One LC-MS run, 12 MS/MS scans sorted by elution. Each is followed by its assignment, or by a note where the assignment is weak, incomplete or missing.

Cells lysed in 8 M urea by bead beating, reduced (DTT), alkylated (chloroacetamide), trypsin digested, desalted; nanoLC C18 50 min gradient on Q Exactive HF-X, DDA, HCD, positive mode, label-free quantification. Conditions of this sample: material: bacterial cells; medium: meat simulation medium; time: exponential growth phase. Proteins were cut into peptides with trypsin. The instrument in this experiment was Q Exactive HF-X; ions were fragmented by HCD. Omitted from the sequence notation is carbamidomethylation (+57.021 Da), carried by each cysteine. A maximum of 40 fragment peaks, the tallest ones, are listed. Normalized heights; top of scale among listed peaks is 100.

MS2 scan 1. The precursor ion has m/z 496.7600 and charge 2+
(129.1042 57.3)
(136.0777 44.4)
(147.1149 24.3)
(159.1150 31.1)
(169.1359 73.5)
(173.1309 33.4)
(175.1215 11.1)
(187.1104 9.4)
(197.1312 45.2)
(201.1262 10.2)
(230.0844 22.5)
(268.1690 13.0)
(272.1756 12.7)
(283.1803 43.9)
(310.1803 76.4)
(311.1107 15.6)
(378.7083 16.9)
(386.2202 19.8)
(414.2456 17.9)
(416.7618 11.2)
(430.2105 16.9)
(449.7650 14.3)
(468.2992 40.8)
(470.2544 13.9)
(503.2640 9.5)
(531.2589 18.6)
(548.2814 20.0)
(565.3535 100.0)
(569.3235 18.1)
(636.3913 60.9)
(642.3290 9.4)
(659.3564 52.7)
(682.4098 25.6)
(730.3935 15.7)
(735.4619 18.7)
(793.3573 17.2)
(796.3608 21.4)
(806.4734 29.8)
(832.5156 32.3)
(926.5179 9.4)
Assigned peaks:
175.1215,y1
470.2544,y4
569.3235,y5
682.4098,y6
311.1107,b2
136.0777,immonium Y
Candidate: YM(ox)IVSAHR [0.90]
Mass error: +14.6 ppm
Source protein: UDP-N-acetylglucosamine 2-epimerase (Non-hydrolyzing) (wecB, A0AAW9JSX2)
Protein's organism: Carnobacterium maltaromaticum
Measured neutral mass: 991.505 Da
Probably co-isolated: RSGETKPVAPPVPR/3 at m/z 497.63, with y2 272.1756, b4 430.2105, y4 468.2992, b5 531.2589, y5 565.3535, y6 636.3913, b6 659.3564, y7 735.4619, y8 832.5156, b9 926.5179

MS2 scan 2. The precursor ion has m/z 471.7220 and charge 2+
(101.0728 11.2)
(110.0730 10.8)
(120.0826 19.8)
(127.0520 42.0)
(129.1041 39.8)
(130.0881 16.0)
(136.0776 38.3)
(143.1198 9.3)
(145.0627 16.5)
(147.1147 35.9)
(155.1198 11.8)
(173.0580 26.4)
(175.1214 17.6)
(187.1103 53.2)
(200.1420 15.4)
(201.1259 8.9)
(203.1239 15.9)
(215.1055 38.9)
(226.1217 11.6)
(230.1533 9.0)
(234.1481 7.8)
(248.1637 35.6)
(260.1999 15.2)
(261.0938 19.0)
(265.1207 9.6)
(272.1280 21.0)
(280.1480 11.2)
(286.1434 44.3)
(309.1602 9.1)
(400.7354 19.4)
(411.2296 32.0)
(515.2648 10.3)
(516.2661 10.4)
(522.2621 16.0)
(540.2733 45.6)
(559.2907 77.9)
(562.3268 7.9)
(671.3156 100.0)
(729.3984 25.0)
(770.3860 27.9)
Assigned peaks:
147.1147,y1
248.1637,y2
411.2296,y3
540.2733,y4
671.3156,y5
770.3860,y6
173.0580,b2
272.1280,b3
129.1041,y1-H2O
130.0881,y1-NH3
230.1533,y2-H2O
522.2621,y4-H2O
145.0627,a2
187.1103,int. DV-CO
215.1055,int. DV
261.0938,int. ME
265.1207,int. YT
136.0776,immonium Y
Candidate: GDVMEYTK [0.99]
Mass error: +13.8 ppm
Source protein: Ribonuclease J (rnj, A0AAW9K6W0)
Protein's organism: Carnobacterium maltaromaticum
Measured neutral mass: 941.429 Da

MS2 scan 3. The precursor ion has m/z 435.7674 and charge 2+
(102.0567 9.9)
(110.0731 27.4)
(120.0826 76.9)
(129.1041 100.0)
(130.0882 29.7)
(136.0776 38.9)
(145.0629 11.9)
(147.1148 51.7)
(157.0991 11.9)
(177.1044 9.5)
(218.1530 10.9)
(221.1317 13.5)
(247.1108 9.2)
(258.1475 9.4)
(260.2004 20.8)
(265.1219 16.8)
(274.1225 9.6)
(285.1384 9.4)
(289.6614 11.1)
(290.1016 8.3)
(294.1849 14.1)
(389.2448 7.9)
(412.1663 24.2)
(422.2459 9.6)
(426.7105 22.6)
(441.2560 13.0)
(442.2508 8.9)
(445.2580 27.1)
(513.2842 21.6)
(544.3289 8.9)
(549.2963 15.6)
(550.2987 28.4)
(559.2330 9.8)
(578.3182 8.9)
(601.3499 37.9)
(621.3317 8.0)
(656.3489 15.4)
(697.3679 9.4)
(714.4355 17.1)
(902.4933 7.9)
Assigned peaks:
445.2580,y4
544.3289,y5
601.3499,y6
714.4355,y7
157.0991,b2
129.1041,a2
Candidate: GVLGVGVNR [0.99]
Mass error: +13.7 ppm
Source protein: Phosphoglucomutase (RAK27_08770, A0AAW9K4Y3)
Protein's organism: Carnobacterium maltaromaticum
Measured neutral mass: 869.520 Da

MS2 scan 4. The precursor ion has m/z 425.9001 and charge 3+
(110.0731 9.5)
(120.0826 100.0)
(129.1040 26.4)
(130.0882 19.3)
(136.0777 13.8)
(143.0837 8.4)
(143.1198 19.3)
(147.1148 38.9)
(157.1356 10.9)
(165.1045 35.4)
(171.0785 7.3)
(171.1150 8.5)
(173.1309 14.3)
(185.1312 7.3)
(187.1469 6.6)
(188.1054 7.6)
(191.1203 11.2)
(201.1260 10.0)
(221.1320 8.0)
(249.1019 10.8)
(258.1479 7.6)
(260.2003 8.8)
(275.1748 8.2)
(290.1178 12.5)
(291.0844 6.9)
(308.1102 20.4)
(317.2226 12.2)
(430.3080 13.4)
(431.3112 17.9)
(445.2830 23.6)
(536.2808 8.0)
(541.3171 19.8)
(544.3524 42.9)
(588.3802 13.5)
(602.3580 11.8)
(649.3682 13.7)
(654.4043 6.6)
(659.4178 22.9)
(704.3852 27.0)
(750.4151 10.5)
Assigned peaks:
147.1148,y1
541.3171,y5
654.4043,y6
130.0882,y1-NH3
188.1054,a2
110.0731,immonium H
120.0826,immonium F
Candidate: NTFASTLSAHVK [0.90]
Mass error: +13.0 ppm
Measured neutral mass: 1274.678 Da

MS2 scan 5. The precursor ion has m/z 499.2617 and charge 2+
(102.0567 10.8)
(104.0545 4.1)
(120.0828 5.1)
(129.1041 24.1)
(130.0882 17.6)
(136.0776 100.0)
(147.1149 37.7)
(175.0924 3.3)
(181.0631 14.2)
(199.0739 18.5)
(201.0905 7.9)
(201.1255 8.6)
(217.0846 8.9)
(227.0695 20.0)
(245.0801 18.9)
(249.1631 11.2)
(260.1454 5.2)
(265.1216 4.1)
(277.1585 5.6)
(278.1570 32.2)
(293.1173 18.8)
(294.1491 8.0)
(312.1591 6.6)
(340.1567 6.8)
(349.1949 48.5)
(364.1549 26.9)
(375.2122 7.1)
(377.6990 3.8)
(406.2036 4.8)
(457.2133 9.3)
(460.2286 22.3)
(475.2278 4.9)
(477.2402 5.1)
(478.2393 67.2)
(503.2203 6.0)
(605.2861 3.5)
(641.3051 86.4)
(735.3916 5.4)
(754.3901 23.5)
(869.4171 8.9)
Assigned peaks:
147.1149,y1
130.0882,y1-NH3
201.1255,y2-NH3
104.0545,immonium M
136.0776,immonium Y
Candidate: VDIAMYSAK [0.60]; else ATAIEAYMK [0.10]
The evidence is split between these peptides.
Measured neutral mass: 996.509 Da

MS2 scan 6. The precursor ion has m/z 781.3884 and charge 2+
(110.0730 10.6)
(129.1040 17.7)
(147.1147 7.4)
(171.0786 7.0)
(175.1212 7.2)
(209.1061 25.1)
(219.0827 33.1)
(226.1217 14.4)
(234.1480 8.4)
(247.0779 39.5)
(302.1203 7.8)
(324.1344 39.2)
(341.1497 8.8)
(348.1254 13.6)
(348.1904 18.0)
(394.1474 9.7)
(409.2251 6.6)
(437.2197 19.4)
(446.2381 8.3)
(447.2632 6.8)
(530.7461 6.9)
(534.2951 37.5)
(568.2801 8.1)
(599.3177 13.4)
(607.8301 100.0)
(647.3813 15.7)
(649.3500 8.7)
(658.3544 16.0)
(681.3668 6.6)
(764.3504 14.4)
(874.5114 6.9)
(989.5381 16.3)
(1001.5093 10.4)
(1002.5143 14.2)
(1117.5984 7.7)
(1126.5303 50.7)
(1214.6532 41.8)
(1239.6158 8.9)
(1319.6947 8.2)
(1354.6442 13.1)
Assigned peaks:
147.1147,y1
234.1480,y2
348.1904,y3
447.2632,y4
534.2951,y5
647.3813,y6
874.5114,y8
989.5381,y9
1117.5984,y10
1214.6532,y11
607.8301,y11²⁺
658.3544,y12²⁺
247.0779,b2
348.1254,b3
129.1040,y1-H2O
599.3177,y11-NH3²⁺
649.3500,y12-H2O²⁺
219.0827,a2
226.1217,int. PQ
341.1497,int. PQD
568.2801,int. PQDNL
681.3668,int. PQDNLI
Candidate: DMTPQDNLISVNSK [0.99]
Mass error: +10.8 ppm
Source protein: Short chain dehydrogenase (RAK27_00845, A0AAW9K4E1)
Protein's organism: Carnobacterium maltaromaticum
Measured neutral mass: 1560.762 Da

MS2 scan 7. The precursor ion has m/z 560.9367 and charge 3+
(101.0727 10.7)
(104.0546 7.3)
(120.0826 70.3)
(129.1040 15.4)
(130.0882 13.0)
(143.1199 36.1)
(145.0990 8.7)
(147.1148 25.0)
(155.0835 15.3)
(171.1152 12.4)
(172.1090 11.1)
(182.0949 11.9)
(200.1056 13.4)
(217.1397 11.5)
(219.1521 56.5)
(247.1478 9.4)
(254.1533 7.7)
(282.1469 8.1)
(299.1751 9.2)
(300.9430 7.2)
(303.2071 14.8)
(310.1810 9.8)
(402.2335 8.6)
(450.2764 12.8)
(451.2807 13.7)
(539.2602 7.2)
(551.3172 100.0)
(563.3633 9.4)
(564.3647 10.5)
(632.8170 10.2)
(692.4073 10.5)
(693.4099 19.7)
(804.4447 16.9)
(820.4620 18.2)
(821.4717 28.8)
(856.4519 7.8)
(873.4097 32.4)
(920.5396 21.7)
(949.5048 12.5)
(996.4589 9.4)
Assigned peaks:
147.1148,y1
996.4589,y8
129.1040,y1-H2O
130.0882,y1-NH3
155.0835,b2-H2O
145.0990,a2
104.0546,immonium M
120.0826,immonium F
Candidate: ATGPNMIDTADHYFK [0.60]
Measured neutral mass: 1679.788 Da

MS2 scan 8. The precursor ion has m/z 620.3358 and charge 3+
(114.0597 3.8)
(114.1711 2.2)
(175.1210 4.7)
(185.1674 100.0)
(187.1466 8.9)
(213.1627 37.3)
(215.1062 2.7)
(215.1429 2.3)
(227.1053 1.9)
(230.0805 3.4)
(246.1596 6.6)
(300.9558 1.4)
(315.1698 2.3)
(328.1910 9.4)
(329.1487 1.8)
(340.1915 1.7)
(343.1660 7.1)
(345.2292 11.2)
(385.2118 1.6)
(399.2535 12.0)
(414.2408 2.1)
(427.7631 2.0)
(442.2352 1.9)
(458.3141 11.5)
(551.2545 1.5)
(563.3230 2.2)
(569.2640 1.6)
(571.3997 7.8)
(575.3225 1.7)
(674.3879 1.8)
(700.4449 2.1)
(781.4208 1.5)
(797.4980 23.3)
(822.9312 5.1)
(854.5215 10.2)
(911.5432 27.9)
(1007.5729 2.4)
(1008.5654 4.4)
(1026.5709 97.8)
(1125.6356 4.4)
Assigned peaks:
175.1210,y1
575.3225,y5
674.3879,y6
1007.5729,y9
822.9312,y15²⁺
215.1429,b2
187.1466,a2
Candidate: TLSEGQHVSFVVLEGTR [0.90]
Mass error: +14.6 ppm
Source protein: Cold shock domain-containing protein (RAK27_17735, A0AAW9K3Z0)
Protein's organism: Carnobacterium maltaromaticum
Measured neutral mass: 1857.986 Da

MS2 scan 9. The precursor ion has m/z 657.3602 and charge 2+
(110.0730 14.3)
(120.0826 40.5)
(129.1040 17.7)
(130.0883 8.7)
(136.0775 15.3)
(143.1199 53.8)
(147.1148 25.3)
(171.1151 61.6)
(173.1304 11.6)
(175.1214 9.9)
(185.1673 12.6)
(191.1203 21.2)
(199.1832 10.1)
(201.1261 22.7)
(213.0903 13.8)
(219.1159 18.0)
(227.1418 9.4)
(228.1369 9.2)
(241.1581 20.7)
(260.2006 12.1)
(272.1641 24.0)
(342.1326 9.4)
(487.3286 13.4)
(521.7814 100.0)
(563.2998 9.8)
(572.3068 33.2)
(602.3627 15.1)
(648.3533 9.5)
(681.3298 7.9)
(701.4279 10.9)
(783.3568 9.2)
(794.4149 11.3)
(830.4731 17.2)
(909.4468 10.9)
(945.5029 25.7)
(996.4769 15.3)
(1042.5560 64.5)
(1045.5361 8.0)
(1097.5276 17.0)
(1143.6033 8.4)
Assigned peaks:
147.1148,y1
260.2006,y2
487.3286,y4
602.3627,y5
701.4279,y6
830.4731,y7
945.5029,y8
1042.5560,y9
521.7814,y9²⁺
1143.6033,y10
572.3068,y10²⁺
171.1151,b2
272.1641,b3
129.1040,y1-H2O
130.0883,y1-NH3
563.2998,y10-H2O²⁺
143.1199,a2
648.3533,precursor-H2O²⁺
213.0903,int. PD
228.1369,int. QV
342.1326,int. PDE
Candidate: GITPDEVDQVLK [0.99]
Mass error: +14.0 ppm
Source protein: SNF2 helicase associated domain-containing protein (RAK27_05720, A0AAW9JRB4)
Protein's organism: Carnobacterium maltaromaticum
Measured neutral mass: 1312.706 Da

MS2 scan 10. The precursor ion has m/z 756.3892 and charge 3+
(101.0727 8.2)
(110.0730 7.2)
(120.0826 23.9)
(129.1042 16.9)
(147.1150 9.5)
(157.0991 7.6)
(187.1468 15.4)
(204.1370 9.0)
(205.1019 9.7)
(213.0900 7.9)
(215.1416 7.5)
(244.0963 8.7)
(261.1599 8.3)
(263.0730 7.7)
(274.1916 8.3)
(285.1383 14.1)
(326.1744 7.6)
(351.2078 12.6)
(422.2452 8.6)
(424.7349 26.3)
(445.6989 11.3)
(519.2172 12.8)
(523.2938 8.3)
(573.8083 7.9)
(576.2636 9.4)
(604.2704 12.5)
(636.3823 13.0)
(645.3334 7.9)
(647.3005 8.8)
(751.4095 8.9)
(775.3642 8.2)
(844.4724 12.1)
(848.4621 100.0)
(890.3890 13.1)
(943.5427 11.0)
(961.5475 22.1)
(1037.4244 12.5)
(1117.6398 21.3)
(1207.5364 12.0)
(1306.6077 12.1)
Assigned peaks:
147.1150,y1
204.1370,y2
351.2078,y3
422.2452,y4
523.2938,y5
636.3823,y6
751.4095,y7
848.4621,y8
424.7349,y8²⁺
961.5475,y9
1117.6398,y11
285.1383,b2
576.2636,b5
647.3005,b6
775.3642,b7
890.3890,b8
445.6989,b8²⁺
1037.4244,b9
519.2172,b9²⁺
1207.5364,b11
604.2704,b11²⁺
1306.6077,b12
129.1042,y1-H2O
943.5427,y9-H2O
157.0991,int. GV
187.1468,int. LT-CO
205.1019,int. FG
213.0900,int. PD
215.1416,int. LT
244.0963,int. QD
263.0730,int. DM(ox)
326.1744,int. IPD
645.3334,int. PDLTAF
101.0727,immonium Q
110.0730,immonium H
120.0826,immonium F
Candidate: FHYGAAQDM(ox)LGVIPDLTAFGK [0.99]
Mass error: +16.1 ppm
Source protein: Glutamate-1-semialdehyde 2,1-aminomutase (hemL, A0AAW9JTK6)
Protein's organism: Carnobacterium maltaromaticum
Measured neutral mass: 2266.146 Da

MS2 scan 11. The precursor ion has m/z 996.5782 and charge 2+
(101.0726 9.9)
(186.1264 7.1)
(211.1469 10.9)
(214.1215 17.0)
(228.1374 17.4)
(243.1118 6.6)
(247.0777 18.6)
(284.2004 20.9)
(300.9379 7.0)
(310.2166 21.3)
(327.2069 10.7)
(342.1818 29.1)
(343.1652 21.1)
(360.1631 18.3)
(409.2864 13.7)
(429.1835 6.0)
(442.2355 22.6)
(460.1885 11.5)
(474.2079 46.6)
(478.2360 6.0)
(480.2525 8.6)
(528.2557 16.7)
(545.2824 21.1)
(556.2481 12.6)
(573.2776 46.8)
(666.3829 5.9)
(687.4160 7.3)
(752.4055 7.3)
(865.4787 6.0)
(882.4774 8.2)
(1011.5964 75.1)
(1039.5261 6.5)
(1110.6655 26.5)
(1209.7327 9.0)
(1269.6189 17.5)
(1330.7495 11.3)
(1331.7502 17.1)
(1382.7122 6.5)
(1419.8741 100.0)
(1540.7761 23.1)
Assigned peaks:
687.4160,y6
1011.5964,y9
1110.6655,y10
1209.7327,y11
1419.8741,y13
247.0777,b2
360.1631,b3
474.2079,b4
573.2776,b5
556.2481,b5-NH3
545.2824,a5
186.1264,int. NV-CO
211.1469,int. PL
214.1215,int. NV
228.1374,int. LN
310.2166,int. VPL
327.2069,int. LNV
342.1818,int. QVN
343.1652,int. DLN
409.2864,int. VPLV
442.2355,int. DLNV
101.0726,immonium Q
Candidate: MDLNVPLVVPQVNELALK [0.90]
Mass error: +14.7 ppm
Source protein: Aspartate-semialdehyde dehydrogenase (asd, A0AAW9JXM8)
Protein's organism: Carnobacterium maltaromaticum
Measured neutral mass: 1991.142 Da

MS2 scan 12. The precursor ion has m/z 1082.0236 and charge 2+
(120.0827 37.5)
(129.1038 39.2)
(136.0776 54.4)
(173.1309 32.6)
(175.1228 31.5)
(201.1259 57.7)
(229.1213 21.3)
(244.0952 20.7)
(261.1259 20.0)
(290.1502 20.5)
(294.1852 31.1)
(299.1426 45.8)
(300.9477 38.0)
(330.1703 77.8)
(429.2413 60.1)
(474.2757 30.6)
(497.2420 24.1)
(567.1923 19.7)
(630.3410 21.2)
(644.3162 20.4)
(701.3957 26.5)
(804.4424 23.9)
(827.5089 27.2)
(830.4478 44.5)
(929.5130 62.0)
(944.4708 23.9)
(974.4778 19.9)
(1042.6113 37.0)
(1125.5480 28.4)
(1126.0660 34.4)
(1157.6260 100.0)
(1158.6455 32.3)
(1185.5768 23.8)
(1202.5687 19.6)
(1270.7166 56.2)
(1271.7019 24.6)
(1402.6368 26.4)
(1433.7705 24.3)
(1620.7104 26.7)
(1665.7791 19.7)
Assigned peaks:
175.1228,y1
290.1502,y2
474.2757,y4
701.3957,y6
830.4478,y7
929.5130,y8
1042.6113,y9
1157.6260,y10
1270.7166,y11
1433.7705,y12
299.1426,a2
136.0776,immonium Y
Candidate: YYGGCEYIDIVENLAIDR [0.90]
Mass error: +15.5 ppm
Measured neutral mass: 2162.033 Da